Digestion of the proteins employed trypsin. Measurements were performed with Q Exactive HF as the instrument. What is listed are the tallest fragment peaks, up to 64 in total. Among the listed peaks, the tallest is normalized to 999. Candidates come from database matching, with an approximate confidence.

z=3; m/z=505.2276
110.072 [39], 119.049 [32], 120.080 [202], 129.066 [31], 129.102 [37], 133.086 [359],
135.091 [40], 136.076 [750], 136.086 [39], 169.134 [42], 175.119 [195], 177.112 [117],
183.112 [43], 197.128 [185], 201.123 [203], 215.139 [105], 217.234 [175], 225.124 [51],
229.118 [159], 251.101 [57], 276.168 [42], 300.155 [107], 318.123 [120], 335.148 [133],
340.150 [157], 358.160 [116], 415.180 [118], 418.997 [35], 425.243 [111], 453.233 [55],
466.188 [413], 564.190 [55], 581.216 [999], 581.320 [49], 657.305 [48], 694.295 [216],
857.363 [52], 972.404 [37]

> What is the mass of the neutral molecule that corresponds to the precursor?
1512.661 Da; that is (m/z − 1.00728) times 3.

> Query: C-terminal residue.
The residue is arginine (R).

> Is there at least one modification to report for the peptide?
The answer is yes: carbamidomethylation on C11.

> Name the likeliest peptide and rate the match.
EIDLADYLDMC[Carbamidomethyl]R - 99%

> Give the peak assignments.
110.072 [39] ?, 119.049 [32] ?, 120.080 [202] ?, 129.066 [31] ?, 129.102 [37] ?, 133.086 [359] ?,
135.091 [40] ?, 136.076 [750] Y immonium, 136.086 [39] ?, 169.134 [42] ?, 175.119 [195] y1, 177.112 [117] ?,
183.112 [43] ?, 197.128 [185] ?, 201.123 [203] internal ID-CO, 215.139 [105] a2, 217.234 [175] ?, 225.124 [51] b2-H2O,
229.118 [159] internal ID, 251.101 [57] ?, 276.168 [42] ?, 300.155 [107] internal DLA, 318.123 [120] y2-NH3, 335.148 [133] y2,
340.150 [157] b3-H2O, 358.160 [116] b3, 415.180 [118] internal DLAD, 418.997 [35] ?, 425.243 [111] ?, 453.233 [55] b4-H2O,
466.188 [413] y3, 564.190 [55] y4-NH3, 581.216 [999] y4, 581.320 [49] ?, 657.305 [48] b6, 694.295 [216] y5,
857.363 [52] y6, 972.404 [37] ?

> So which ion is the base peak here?
For m/z 581.216, the assignment is y4: the last 4 residues (DMCR), charge 1+.

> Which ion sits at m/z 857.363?
m/z 857.363 is labelled y6, which refers to the last 6 residues (YLDMCR), charge 1+.

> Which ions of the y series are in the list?
y1, y2, y3, y4, y5 and y6.